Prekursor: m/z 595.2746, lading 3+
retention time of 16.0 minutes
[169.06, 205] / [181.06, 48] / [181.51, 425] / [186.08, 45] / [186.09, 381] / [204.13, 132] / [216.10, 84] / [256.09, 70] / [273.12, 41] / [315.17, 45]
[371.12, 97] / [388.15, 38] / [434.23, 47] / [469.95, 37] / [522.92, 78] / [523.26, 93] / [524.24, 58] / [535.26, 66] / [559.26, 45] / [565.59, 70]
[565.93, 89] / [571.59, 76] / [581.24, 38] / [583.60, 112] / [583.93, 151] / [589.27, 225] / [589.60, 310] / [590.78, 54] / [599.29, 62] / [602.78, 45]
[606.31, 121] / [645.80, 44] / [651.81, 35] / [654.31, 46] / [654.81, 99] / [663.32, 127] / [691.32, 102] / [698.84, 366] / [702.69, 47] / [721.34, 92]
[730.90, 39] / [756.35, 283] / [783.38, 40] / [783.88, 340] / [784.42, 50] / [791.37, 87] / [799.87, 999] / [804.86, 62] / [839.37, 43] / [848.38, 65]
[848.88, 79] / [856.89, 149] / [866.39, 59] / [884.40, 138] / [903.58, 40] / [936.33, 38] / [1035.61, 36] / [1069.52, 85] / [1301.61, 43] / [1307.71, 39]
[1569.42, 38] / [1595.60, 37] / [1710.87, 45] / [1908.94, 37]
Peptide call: ANSDAQQGKYDATTEGK, 99%
Modifications: none
Chemical formula: C72H114N22O31
Share of listed intensity explained: 63%
Cleavages seen: 12 of 16
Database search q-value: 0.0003
Peaks accounted for: 169.06 b2-NH3, 186.09 b2, 204.13 y2, 256.09 b3-NH3, 273.12 b3, 315.17 y3-H2O, 371.12 b4-NH3, 388.15 b4, 434.23 y4, 571.59 y16^3, 581.24 b11-NH3^2, 589.27 parent-H2O^3, 589.60 parent-NH3^3, 590.78 y11-NH3^2, 599.29 y11^2, 606.31 y6, 654.31 y12-H2O^2, 654.81 y12-NH3^2, 663.32 y12^2, 698.84 y13^2, 721.34 y7, 756.35 y14^2, 799.87 y15^2, 848.38 y16-NH3^2, 848.88 y16-NH3^2+i, 856.89 y16^2, 866.39 y8-H2O, 884.40 y8, 1069.52 y10

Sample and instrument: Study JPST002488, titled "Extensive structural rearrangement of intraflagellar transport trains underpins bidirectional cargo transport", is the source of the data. The sample comes from Chlamydomonas reinhardtii. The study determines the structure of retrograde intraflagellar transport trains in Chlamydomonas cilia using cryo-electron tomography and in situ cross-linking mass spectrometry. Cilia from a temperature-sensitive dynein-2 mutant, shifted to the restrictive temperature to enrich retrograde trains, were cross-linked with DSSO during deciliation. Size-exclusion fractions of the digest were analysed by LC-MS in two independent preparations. Experimental condition: strain: CC-4422 (dhc1b-3, mt+); genotype: dhc1b-3 temperature-sensitive dynein-2 heavy chain mutant; material: cilia; treatment: 34 °C for 10 hours, in situ DSSO cross-linking; medium: Tris-acetate-phosphate (TAP); extract: DSSO cross-linked peptides, size exclusion chromatography fraction; fraction: SEC B12. The protease used was trypsin. Measured on Orbitrap Eclipse.